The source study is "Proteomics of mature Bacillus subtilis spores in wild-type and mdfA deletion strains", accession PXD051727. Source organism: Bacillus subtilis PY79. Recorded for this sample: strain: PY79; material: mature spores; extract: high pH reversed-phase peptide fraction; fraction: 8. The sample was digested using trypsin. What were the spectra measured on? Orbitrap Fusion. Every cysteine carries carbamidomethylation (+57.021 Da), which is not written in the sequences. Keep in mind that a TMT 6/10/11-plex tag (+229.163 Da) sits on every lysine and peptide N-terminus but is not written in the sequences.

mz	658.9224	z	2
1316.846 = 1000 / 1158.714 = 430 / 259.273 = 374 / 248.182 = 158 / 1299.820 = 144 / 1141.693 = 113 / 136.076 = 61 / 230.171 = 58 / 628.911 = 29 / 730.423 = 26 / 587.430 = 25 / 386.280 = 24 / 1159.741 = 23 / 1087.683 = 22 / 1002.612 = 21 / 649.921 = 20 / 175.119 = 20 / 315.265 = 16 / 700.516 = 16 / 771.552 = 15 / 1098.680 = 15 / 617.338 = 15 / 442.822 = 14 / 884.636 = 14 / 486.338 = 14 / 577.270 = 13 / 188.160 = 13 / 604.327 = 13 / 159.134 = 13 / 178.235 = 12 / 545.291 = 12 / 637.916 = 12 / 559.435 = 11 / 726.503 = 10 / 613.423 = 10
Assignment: KLAISGGGR, probability 90%
Calculated monoisotopic mass: 1315.8342 Da
Mass error: -3.0 ppm
Protein: Uncharacterized protein YtfP (ytfP, Q795R8)
Taxon: Bacillus subtilis
Stretches of unproven order: none
Fragment ions:
175.119	y1
230.171	tag ion
442.822	b4(2+)
486.338	b5(2+)
559.435	a1
587.430	b1
617.338	y7
649.921	precursor-18(2+)
700.516	b2
730.423	y8
771.552	b3
884.636	b4
1316.846	precursor